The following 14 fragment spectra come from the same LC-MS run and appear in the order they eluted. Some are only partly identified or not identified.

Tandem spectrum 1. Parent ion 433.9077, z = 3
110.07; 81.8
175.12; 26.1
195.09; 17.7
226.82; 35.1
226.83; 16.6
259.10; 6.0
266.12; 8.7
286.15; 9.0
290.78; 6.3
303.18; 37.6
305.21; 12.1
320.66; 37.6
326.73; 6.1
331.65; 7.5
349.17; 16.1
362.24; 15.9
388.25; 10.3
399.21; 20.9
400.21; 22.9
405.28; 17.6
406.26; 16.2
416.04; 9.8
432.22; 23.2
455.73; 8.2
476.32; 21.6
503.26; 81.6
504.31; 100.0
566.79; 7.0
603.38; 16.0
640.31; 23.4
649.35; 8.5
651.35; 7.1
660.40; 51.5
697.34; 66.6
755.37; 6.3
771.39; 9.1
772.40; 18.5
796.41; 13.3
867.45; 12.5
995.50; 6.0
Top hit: [+304.2071]-GAAVGHAQ[+0.9840]QR
Certainty: 0.98
Competing matches: nothing close
Labelled peaks: 110.07 = imm H | 175.12 = y1 | 195.09 = GH internal | 266.12 = GHA internal | 286.15 = y2-NH3 | 303.18 = y2 | 305.21 = tag ion | 320.66 = y5^2 | 349.17 = y6^2 | 362.24 = b1 | 405.28 = a2 | 432.22 = y3 | 476.32 = a3 | 503.26 = y4 | 504.31 = b3 | 603.38 = b4 | 640.31 = y5 | 660.40 = b5 | 697.34 = y6 | 796.41 = y7 | 867.45 = y8

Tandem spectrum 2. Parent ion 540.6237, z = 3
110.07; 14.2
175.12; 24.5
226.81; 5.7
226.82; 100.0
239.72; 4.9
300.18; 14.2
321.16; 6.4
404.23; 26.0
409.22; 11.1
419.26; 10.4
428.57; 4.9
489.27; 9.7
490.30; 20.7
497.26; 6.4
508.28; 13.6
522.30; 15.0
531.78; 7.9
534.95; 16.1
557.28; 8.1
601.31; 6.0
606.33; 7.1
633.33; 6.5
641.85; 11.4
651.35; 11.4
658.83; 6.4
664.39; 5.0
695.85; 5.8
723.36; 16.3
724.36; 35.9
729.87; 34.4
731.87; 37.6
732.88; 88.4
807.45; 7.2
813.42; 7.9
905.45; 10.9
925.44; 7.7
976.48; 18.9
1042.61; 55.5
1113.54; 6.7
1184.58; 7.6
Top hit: [+304.2071]-NAHADREIAYR
Certainty: 0.99
Competing matches: nothing close
Labelled peaks: 110.07 = imm H | 175.12 = y1 | 321.16 = y2-NH3 | 404.23 = y6^2 | 409.22 = y3 | 419.26 = b1 | 490.30 = b2 | 497.26 = y8^2 | 522.30 = y4 | 534.95 = prec-NH3^3 | 557.28 = y9-NH3^2 | 601.31 = y10^2 | 606.33 = b8^2 | 633.33 = y5-H2O | 641.85 = b9^2 | 651.35 = y5 | 807.45 = y6 | 813.42 = b5 | 905.45 = y7-NH3 | 976.48 = y8-NH3 | 1113.54 = y9-NH3 | 1184.58 = y10-NH3

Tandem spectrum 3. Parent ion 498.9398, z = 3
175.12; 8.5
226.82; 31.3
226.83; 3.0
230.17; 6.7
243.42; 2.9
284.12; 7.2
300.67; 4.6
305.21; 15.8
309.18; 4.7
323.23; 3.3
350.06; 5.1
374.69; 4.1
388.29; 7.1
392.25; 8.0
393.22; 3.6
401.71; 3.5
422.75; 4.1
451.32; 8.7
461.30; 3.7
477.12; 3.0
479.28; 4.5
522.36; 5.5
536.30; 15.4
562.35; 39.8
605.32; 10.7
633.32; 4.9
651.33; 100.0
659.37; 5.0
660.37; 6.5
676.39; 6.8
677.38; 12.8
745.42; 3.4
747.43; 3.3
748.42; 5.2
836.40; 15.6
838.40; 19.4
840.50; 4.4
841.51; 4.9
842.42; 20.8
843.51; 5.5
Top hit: [+304.2071]-SSGDPAD[-18.0106]QK[+304.2071]
Certainty: 0.90
Competing matches: nothing close
Labelled peaks: 284.12 = DPA internal | 305.21 = tag ion | 392.25 = b1 | 422.75 = y5^2 | 451.32 = y1 | 479.28 = b2 | 536.30 = b3 | 562.35 = y2-NH3 | 633.32 = b4-H2O | 651.33 = b4 | 659.37 = y3-NH3 | 676.39 = y3 | 747.43 = y4

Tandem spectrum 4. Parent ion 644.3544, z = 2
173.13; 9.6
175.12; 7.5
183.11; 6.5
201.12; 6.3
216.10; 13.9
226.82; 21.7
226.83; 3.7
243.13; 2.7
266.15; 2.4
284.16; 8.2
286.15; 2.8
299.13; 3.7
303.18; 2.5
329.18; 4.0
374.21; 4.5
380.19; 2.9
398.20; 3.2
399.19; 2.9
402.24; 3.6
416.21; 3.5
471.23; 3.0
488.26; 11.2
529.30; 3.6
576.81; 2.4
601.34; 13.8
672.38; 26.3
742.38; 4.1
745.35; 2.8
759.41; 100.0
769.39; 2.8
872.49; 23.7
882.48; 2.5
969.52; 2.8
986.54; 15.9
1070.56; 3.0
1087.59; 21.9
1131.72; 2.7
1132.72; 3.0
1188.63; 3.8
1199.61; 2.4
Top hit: VTTNISALNAQR
Certainty: 0.70
Competing matches: VTTNISAINAQR (0.25)
These differ only by I and L, which have the same mass.
Labelled peaks (best match): 173.13 = a2 | 175.12 = y1 | 183.11 = b2-H2O | 201.12 = b2 | 216.10 = TN internal | 284.16 = b3-H2O | 286.15 = y2-NH3 | 303.18 = y2 | 329.18 = TNI internal | 374.21 = y3 | 398.20 = b4-H2O | 399.19 = b4-NH3 | 416.21 = b4 | 471.23 = y4-NH3 | 488.26 = y4 | 529.30 = b5 | 601.34 = y5 | 672.38 = y6 | 742.38 = y7-NH3 | 759.41 = y7 | 872.49 = y8 | 969.52 = y9-NH3 | 986.54 = y9 | 1070.56 = y10-NH3 | 1087.59 = y10 | 1188.63 = y11

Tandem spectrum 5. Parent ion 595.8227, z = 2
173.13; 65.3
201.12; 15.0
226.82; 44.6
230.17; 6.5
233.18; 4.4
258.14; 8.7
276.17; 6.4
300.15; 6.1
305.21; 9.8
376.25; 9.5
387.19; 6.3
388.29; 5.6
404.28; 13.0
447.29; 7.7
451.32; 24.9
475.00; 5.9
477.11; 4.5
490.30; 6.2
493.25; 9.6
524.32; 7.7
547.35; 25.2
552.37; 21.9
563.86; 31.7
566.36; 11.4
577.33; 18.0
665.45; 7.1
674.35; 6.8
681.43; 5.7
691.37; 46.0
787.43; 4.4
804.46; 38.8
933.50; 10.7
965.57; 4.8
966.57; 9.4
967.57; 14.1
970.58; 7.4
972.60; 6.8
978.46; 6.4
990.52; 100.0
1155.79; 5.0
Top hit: SLGELNSTLTR
Certainty: 0.99
Competing matches: nothing close
Labelled peaks: 173.13 = a2 | 201.12 = b2 | 258.14 = b3 | 276.17 = y2 | 300.15 = LGE internal | 387.19 = b4 | 490.30 = y4 | 577.33 = y5 | 674.35 = y6-NH3 | 691.37 = y6 | 787.43 = y7-NH3 | 804.46 = y7 | 933.50 = y8 | 990.52 = y9

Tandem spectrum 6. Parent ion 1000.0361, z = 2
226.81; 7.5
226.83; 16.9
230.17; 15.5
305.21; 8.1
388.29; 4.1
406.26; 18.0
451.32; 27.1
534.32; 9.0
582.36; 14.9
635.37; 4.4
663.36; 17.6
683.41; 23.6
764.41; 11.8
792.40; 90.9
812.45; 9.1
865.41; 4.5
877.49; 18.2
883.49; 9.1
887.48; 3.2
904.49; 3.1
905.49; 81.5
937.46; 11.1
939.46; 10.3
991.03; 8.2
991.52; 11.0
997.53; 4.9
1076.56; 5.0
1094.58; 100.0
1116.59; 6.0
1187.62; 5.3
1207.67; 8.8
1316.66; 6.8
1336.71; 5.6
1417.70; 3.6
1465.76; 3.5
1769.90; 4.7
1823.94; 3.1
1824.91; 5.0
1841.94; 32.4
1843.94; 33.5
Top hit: [+304.2071]-TQQ[+0.9840]EIPNAETMK[+304.2071]
Certainty: 0.99
Competing matches: nothing close
Labelled peaks: 305.21 = tag ion | 406.26 = b1 | 451.32 = y1 | 534.32 = b2 | 582.36 = y2 | 635.37 = a3 | 663.36 = b3 | 683.41 = y3 | 764.41 = a4 | 792.40 = b4 | 812.45 = y4 | 877.49 = a5 | 883.49 = y5 | 887.48 = b5-H2O | 905.49 = b5 | 991.03 = prec-H2O^2 | 991.52 = prec-NH3^2 | 997.53 = y6 | 1076.56 = y7-H2O | 1094.58 = y7 | 1116.59 = b7 | 1187.62 = b8 | 1207.67 = y8 | 1316.66 = b9 | 1336.71 = y9 | 1417.70 = b10 | 1465.76 = y10

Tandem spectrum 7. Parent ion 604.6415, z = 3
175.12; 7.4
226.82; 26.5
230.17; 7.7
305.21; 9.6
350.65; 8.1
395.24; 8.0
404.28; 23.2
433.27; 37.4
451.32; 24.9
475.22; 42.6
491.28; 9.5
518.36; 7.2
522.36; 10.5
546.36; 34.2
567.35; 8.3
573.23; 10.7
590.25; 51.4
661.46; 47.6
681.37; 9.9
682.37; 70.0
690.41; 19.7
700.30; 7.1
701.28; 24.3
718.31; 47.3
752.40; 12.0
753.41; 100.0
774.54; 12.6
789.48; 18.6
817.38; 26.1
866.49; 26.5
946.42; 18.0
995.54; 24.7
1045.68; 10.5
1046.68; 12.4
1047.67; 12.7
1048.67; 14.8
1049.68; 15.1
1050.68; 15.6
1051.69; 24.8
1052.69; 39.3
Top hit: [+304.2071]-VYDALEVQN[+0.9840]GNER
Certainty: 0.99
Competing matches: nothing close
Labelled peaks: 175.12 = y1 | 305.21 = tag ion | 350.65 = y6-H2O^2 | 404.28 = b1 | 475.22 = y4 | 567.35 = b2 | 573.23 = y5-NH3 | 590.25 = y5 | 682.37 = b3 | 700.30 = y6-H2O | 701.28 = y6-NH3 | 718.31 = y6 | 753.41 = b4 | 817.38 = y7 | 866.49 = b5 | 946.42 = y8 | 995.54 = b6

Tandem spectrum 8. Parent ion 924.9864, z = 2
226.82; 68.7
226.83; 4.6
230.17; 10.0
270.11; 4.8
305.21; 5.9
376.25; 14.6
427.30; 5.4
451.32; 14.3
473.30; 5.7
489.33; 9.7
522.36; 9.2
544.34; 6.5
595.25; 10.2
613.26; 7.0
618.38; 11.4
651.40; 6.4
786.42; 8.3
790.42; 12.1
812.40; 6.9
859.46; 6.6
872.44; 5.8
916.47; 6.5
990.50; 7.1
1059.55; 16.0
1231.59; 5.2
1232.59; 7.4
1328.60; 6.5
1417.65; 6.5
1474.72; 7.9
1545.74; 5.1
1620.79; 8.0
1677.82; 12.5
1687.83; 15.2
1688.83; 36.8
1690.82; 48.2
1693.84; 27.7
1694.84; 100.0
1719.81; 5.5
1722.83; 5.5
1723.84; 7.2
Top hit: [+304.2071]-ALEGDAEWEAK[+304.2071], carrying a sodium ion in place of a proton (+21.982 Da) at an undetermined site
Certainty: 0.90
Competing matches: nothing close
Labelled peaks: 305.21 = tag ion | 376.25 = b1 | 451.32 = y1 | 489.33 = b2 | 522.36 = y2 | 618.38 = b3 | 790.42 = b5 | 859.46 = y4 | 916.47 = prec-NH3^2 | 990.50 = b7 | 1059.55 = y6 | 1231.59 = y8 | 1232.59 = y8 13C

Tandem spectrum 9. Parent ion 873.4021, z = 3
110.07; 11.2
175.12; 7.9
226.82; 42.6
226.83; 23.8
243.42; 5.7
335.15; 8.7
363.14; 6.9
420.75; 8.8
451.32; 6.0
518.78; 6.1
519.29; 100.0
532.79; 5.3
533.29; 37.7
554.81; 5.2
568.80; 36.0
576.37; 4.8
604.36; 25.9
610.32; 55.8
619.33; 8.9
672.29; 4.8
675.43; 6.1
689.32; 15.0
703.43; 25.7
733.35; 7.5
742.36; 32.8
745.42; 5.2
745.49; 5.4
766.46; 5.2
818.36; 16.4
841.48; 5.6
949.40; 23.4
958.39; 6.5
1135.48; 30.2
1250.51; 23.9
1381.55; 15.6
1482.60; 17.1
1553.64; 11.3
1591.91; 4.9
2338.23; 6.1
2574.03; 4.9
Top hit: [+304.2071]-IGEVHD[-18.0106]GAATMDWMEQEQER
Certainty: 0.85
Competing matches: something unlisted (0.15)
Labelled peaks: 110.07 = imm H | 175.12 = y1 | 363.14 = HD[-18.0106]GA internal | 420.75 = b5^2 | 533.29 = b8^2 | 568.80 = b9^2 | 576.37 = a3 | 604.36 = b3 | 610.32 = b10-H2O^2 | 619.33 = b10^2 | 672.29 = y5-NH3 | 675.43 = a4 | 689.32 = y5 | 703.43 = b4 | 733.35 = b12-H2O^2 | 742.36 = b12^2 | 818.36 = y6 | 949.40 = y7 | 958.39 = y16^2 | 1135.48 = y8 | 1250.51 = y9 | 1381.55 = y10 | 1482.60 = y11 | 1553.64 = y12

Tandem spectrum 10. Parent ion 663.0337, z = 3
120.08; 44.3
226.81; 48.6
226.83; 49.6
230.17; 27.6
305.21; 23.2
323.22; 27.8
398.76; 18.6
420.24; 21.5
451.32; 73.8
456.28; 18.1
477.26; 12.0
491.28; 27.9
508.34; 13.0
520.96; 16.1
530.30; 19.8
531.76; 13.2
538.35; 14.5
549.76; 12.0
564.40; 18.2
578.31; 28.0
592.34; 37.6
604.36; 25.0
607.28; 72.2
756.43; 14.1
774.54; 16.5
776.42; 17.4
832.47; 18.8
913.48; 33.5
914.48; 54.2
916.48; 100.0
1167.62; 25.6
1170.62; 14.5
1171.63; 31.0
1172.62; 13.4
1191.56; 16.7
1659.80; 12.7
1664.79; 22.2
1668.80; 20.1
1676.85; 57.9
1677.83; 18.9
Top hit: [+304.2071]-GEIIDEDDLPIK[+304.2071] plus a sodium ion in place of a proton (+21.982 Da), site not determined
Certainty: 0.90
Competing matches: nothing close
Labelled peaks: 305.21 = tag ion | 451.32 = y1 | 456.28 = y5^2 | 491.28 = b2 | 564.40 = y2 | 578.31 = y7^2 | 604.36 = b3 | 774.54 = y4 | 832.47 = b5

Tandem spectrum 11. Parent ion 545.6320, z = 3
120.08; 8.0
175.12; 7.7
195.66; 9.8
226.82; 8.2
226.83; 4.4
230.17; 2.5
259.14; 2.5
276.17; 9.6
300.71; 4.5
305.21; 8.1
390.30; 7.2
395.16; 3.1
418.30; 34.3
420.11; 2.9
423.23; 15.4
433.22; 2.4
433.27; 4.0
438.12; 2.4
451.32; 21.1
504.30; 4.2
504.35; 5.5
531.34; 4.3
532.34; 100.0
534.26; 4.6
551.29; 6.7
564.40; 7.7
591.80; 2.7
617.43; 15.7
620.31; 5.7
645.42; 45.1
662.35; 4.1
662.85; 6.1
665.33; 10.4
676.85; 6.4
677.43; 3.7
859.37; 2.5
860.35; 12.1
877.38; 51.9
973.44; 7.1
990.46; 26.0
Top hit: [+304.2071]-INLLD[-18.0106]DNQFTR
Certainty: 0.50
Competing matches: [+304.2071]-INLLDD[-18.0106]NQFTR (0.40)
Positional isomers that this scan does not fully resolve.
Labelled peaks (best match): 120.08 = imm F | 175.12 = y1 | 259.14 = y2-NH3 | 276.17 = y2 | 305.21 = tag ion | 390.30 = a1 | 418.30 = b1 | 423.23 = y3 | 532.34 = b2 | 534.26 = y4-NH3 | 551.29 = y4 | 617.43 = a3 | 645.42 = b3 | 665.33 = y5 | 859.37 = y7-H2O | 860.35 = y7-NH3 | 877.38 = y7 | 973.44 = y8-NH3 | 990.46 = y8

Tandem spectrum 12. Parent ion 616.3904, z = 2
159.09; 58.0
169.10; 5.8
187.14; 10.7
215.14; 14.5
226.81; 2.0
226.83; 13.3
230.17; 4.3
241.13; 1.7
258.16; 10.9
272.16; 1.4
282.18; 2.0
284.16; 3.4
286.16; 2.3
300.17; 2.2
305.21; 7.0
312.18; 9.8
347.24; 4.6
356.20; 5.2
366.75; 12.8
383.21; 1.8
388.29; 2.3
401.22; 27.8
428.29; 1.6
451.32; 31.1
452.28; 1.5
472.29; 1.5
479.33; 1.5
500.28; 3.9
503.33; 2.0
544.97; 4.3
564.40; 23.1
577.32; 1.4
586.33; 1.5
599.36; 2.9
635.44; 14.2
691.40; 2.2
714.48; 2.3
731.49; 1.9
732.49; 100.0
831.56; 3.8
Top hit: TLWVPALK[+304.2071]
Certainty: 0.99
Competing matches: nothing close
Labelled peaks: 159.09 = imm W | 169.10 = PA internal | 187.14 = a2 | 215.14 = b2 | 258.16 = WV-CO internal | 282.18 = PAL internal | 286.16 = WV internal | 300.17 = LW internal | 305.21 = tag ion | 366.75 = y4^2 | 383.21 = b3-H2O | 401.22 = b3 | 451.32 = y1 | 472.29 = a4 | 500.28 = b4 | 564.40 = y2 | 635.44 = y3 | 714.48 = y4-H2O | 732.49 = y4 | 831.56 = y5

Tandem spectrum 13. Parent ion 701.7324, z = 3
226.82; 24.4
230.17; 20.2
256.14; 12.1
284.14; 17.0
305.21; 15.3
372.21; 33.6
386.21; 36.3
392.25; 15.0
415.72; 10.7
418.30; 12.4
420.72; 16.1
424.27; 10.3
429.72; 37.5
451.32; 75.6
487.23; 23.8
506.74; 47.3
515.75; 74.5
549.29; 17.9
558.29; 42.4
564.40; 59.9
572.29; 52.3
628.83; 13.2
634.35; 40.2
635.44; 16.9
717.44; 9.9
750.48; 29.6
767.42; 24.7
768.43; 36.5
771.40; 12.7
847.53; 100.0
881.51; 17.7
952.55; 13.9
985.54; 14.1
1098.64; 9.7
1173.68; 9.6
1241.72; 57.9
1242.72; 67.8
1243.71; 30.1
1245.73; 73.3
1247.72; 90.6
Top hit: [+304.2071]-GTNGHSN[+0.9840]GIIPWLK[+304.2071]
Certainty: 0.99
Competing matches: nothing close
Labelled peaks: 256.14 = PW-CO internal | 284.14 = PW internal | 305.21 = tag ion | 386.21 = b5^2 | 420.72 = b6-H2O^2 | 424.27 = y4^2 | 429.72 = b6^2 | 451.32 = y1 | 487.23 = b7^2 | 506.74 = b8-H2O^2 | 515.75 = b8^2 | 564.40 = y2 | 572.29 = b9^2 | 628.83 = b10^2 | 634.35 = b4 | 750.48 = y3 | 771.40 = b5 | 847.53 = y4

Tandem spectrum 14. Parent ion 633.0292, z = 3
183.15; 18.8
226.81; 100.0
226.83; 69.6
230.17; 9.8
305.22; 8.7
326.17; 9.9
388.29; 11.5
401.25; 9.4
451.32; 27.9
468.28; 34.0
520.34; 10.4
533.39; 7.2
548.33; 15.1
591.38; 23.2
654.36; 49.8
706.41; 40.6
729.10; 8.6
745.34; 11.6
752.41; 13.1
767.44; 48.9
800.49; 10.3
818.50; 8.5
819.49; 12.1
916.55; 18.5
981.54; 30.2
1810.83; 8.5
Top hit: [+304.2071]-YWLVDPLDGT[-18.0106]K[+304.2071]
Certainty: 0.80
Competing matches: [+304.2071]-YWLVDPLD[-18.0106]GTK[+304.2071] (0.05)
Positional isomers that this scan does not fully resolve.
Labelled peaks (best match): 305.22 = tag ion | 326.17 = DPL internal | 401.25 = y5-H2O^2 | 451.32 = y1 | 468.28 = b1 | 591.38 = y3 | 654.36 = b2 | 706.41 = y4 | 767.44 = b3 | 819.49 = y5 | 916.55 = y6 | 981.54 = b5

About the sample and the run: The peptides come from proteins digested with trypsin. The mass spectrometer was Orbitrap Fusion Lumos.